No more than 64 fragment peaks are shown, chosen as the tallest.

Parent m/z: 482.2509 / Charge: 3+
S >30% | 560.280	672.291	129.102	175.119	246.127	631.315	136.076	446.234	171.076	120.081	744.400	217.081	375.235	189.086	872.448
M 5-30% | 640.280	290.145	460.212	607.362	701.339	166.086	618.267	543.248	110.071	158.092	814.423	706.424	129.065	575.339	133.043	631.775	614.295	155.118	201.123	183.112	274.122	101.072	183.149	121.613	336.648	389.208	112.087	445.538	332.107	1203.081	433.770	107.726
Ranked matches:
  TDDLKQLANGVDR (confidence 99%)
Mods: none
Formula: C59H101N19O23
Error: -0.6 ppm
Bond coverage: 10 of 12
From protein: Complement C3 (C3, P01024)
Location: 1415-1427
Neutral mass: 1443.731 Da
Specificity: one end was not made by the enzyme
Residues the ladder does not order: T1-D2, L4-K5
Assignments: 101.07 is Imm-Q, 112.09 is Imm-R-NH3, 158.09 is y1-NH3, 175.12 is y1, 189.09 is a2, 217.08 is b2, 290.15 is y2, 332.11 is b3, 389.21 is y3, 446.23 is y4, 543.25 is y5-NH3, 560.28 is y5, 614.30 is y6-NH3, 631.32 is y6, 701.34 is b6, 744.40 is y7, 814.42 is b7, 872.45 is y8

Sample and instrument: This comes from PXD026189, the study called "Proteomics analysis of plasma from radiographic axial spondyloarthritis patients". Organism of origin: Homo sapiens. The sample: material: depleted plasma; treatment: adalimumab; clinical group: axial spondyloarthritis, non-responder. Cleaved with trypsin. The mass spectrometer used for acquisition was Q Exactive HF.